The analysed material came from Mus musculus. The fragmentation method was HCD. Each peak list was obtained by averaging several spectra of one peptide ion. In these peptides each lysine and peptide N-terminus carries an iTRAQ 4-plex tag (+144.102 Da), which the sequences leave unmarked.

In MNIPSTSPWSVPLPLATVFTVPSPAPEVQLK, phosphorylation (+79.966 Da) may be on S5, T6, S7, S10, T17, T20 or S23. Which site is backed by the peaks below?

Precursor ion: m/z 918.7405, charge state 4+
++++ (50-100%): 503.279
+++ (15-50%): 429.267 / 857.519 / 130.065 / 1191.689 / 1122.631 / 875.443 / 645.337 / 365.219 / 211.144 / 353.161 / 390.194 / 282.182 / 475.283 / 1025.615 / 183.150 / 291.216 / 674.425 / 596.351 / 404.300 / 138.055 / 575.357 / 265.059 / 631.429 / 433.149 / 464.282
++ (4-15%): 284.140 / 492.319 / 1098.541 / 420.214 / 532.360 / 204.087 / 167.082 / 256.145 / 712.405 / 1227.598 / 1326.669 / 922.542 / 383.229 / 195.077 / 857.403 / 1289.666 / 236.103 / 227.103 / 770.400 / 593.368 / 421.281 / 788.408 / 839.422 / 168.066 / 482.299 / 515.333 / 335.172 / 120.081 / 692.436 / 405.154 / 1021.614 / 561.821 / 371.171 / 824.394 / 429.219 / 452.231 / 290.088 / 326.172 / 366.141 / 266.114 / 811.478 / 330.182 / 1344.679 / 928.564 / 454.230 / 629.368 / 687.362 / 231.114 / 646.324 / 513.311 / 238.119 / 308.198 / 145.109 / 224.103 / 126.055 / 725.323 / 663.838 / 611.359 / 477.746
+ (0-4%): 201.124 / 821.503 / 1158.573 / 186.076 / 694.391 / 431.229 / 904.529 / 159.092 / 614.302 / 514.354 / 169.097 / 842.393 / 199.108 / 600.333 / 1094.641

The residue carrying it is S23: MNIPSTSPWSVPLPLATVFTVPS(ph)PAPEVQLK. Ion(s) y10++ at 645.337 and y10 at 1289.666: match for S23, no match for T20. A fit to y10++ at 645.337 and y10 at 1289.666 is obtained with S23 and not with T17. The ions y10++ at 645.337, y10 at 1289.666 and b11 at 1344.679 fit S23 and not S10.

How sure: firm, 99%
Assignments: {"120.081": "Imm-F", "145.109": "cleaved tag", "159.092": "Imm-W", "169.097": "int(PA)", "183.150": "int(IP-CO)", "199.108": "int(PE-CO)", "201.124": "int(TV)", "211.144": "int(IP)", "227.103": "int(PE)", "256.145": "int(PW-CO)", "265.059": "int(PS(ph))", "282.182": "int(PLA)", "284.140": "int(PW)", "291.216": "y1", "308.198": "int(PLP)", "326.172": "int(PEV)", "353.161": "int(SPW-H2O)", "371.171": "int(SPW)", "383.229": "int(PLAT)", "390.194": "b2", "404.300": "y2", "421.281": "int(PLPL)", "429.267": "y6++", "433.149": "int(PS(ph)PA)", "454.230": "int(PEVQ)", "475.283": "a3", "482.299": "int(PLATV)", "492.319": "int(PLPLA)", "503.279": "b3", "513.311": "y8++", "514.354": "y3-H2O", "515.333": "y3-NH3", "532.360": "y3", "593.368": "int(PLPLAT)", "596.351": "y10-H3PO4++", "600.333": "b4", "629.368": "int(PLATVF)", "631.429": "y4", "645.337": "y10++", "687.362": "b5", "770.400": "b6-H2O", "788.408": "b6", "857.519": "y6", "875.443": "b7", "928.564": "y7", "1025.615": "y8", "1094.641": "y9-H3PO4", "1158.573": "b9", "1191.689": "y10-H3PO4", "1227.598": "b10-H2O", "1289.666": "y10", "1326.669": "b11-H2O", "1344.679": "b11"}